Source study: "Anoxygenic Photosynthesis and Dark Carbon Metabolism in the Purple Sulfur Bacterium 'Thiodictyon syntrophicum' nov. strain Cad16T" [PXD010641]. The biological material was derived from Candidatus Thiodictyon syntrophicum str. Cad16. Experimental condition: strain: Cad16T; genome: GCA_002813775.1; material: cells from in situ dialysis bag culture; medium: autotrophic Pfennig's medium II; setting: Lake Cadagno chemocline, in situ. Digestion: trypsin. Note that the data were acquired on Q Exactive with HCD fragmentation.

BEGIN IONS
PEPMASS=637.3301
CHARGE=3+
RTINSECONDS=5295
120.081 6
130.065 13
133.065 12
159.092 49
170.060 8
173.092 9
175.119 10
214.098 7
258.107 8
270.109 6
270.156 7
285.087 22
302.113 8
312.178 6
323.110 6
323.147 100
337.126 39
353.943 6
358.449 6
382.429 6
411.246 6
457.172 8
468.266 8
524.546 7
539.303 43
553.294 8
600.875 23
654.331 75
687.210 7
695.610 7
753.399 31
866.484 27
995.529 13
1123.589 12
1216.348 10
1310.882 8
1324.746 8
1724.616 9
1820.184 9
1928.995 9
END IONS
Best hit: WDTALSIQELVDAGVHR
Probability: 99%
Modified residues: none; Monoisotopic mass: 1908.9694 Da; Intensity explained: 49%; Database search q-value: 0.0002; Taxon: Candidatus Thiodictyon; Observed mass: 1908.968 Da
Annotation: W immonium at 159.092, int TA at 173.092, y1 at 175.119, int QE at 258.107, y5^2 at 270.156, b2 at 302.113, y2 at 312.178, y3 at 411.246, y4 at 468.266, y5 at 539.303, y10-H2O^2 at 553.294, y6 at 654.331, y7 at 753.399, y8 at 866.484, y9 at 995.529, y10 at 1123.589